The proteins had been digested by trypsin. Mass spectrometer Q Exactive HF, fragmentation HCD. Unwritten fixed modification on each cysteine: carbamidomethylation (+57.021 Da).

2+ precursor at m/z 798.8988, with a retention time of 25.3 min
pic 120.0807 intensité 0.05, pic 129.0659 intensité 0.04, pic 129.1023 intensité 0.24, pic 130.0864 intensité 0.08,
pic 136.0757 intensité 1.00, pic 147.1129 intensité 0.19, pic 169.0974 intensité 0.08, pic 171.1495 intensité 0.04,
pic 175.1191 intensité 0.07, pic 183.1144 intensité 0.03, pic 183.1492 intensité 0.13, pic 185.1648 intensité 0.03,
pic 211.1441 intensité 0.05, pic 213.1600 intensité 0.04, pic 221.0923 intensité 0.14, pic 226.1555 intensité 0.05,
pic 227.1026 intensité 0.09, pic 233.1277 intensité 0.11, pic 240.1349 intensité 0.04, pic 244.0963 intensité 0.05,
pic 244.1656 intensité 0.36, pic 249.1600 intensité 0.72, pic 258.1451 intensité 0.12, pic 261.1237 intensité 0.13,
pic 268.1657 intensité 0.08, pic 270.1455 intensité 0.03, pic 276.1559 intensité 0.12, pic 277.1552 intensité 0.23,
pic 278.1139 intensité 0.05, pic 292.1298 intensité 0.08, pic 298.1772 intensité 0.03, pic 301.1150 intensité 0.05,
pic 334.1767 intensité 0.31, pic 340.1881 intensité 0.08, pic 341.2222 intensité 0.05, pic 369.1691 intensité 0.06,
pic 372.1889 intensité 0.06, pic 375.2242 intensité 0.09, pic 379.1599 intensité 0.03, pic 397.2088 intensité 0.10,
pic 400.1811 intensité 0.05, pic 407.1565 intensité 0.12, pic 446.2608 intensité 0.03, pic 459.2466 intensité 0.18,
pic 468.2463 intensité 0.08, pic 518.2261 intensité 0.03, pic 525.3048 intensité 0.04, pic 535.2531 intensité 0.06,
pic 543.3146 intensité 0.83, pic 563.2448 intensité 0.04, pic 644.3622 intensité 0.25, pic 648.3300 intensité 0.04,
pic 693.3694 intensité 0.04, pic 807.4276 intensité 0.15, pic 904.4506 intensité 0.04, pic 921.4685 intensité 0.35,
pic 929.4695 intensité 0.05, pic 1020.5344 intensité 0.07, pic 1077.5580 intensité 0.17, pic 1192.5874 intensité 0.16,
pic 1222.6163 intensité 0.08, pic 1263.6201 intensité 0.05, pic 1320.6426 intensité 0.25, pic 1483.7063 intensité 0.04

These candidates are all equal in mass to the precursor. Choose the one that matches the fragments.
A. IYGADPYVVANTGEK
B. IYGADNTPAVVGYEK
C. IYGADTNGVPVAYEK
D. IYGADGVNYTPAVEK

Choose D, IYGADGVNYTPAVEK. A count of matched b and y ions gives 9 for A, 9 for B, 9 for C and 16 for D.

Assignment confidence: 99%
Fragment ions: 147.1129 = y1 | 276.1559 = y2 | 375.2242 = y3 | 446.2608 = y4 | 543.3146 = y5 | 644.3622 = y6 | 807.4276 = y7 | 921.4685 = y8 | 1020.5344 = y9 | 1077.5580 = y10 | 1192.5874 = y11 | 1263.6201 = y12 | 1320.6426 = y13 | 1483.7063 = y14 | 277.1552 = b2 | 334.1767 = b3 | 129.1023 = y1-H2O | 130.0864 = y1-NH3 | 258.1451 = y2-H2O | 525.3048 = y5-H2O | 904.4506 = y8-NH3 | 249.1600 = a2 | 129.0659 = internal GA | 169.0974 = internal PA | 221.0923 = internal YG | 268.1657 = internal PAV | 270.1455 = internal TPA | 278.1139 = internal NY | 292.1298 = internal YGA | 301.1150 = internal GADG | 379.1599 = internal NYT | 397.2088 = internal PAVE | 407.1565 = internal YGAD | 136.0757 = imm Y